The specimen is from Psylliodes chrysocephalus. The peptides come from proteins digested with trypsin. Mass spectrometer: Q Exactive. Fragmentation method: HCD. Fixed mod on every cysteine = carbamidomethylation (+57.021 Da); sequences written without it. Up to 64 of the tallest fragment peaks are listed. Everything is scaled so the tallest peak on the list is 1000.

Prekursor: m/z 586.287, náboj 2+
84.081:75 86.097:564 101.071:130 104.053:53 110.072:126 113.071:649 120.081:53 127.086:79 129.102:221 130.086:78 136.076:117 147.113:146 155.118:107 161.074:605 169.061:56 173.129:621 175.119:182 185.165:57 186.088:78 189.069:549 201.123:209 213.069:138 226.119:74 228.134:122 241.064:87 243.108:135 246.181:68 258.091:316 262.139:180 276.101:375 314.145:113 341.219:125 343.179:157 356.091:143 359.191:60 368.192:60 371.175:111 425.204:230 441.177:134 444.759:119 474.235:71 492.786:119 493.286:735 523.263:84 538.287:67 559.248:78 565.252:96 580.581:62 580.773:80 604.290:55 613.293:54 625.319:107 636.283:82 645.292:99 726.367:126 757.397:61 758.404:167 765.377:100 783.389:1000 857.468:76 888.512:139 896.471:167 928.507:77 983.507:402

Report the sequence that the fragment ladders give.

A neutral mass of 1170.559 Da follows from the precursor at m/z 586.287 with charge 2+.

y ladder, starting at 19.018 for water plus a proton, read from the C-terminus:
y1 147.113: +128.095 = K
y2 262.139: +115.026 = D
y3 425.204: +163.065 = Y
y4 538.287: +113.083 = L/I
y5 625.319: +87.032 = S
y6 726.367: +101.048 = T
y7 783.389: +57.022 = G
y8 896.471: +113.082 = L/I
y9 983.507: +87.036 = S
Intact peptide (MH+) less the final y ion: 188.06 = perhaps G + M, or S + T (order unknown)

b ladder as read from the N-terminus, with a proton (1.007) as the base:
b2 189.069: +188.062 = perhaps G + M, or S + T (order unknown)
b3 276.101: +87.032 = S

What the steps support is {188.062}SLGTSLYDK; they leave the rest open. Read L as L or I.

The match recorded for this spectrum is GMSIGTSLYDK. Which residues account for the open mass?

Gap 188.062 -> GM (188.062)
Its calculated mass is 1170.559 Da, and the precursor gives 1170.559.

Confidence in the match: confident, 99%
Annotated peaks: 84.081 -> immonium K-NH3 | 86.097 -> immonium L/I | 104.053 -> immonium M | 129.102 -> y1-H2O | 130.086 -> y1-NH3 | 136.076 -> immonium Y | 147.113 -> y1 | 161.074 -> a2 | 173.129 -> int SI-CO | 189.069 -> b2 | 201.123 -> int SI | 258.091 -> b3-H2O | 262.139 -> y2 | 276.101 -> b3 | 359.191 -> int SIGT | 371.175 -> b4-H2O | 425.204 -> y3 | 538.287 -> y4 | 625.319 -> y5 | 726.367 -> y6 | 765.377 -> y7-H2O | 783.389 -> y7 | 896.471 -> y8 | 983.507 -> y9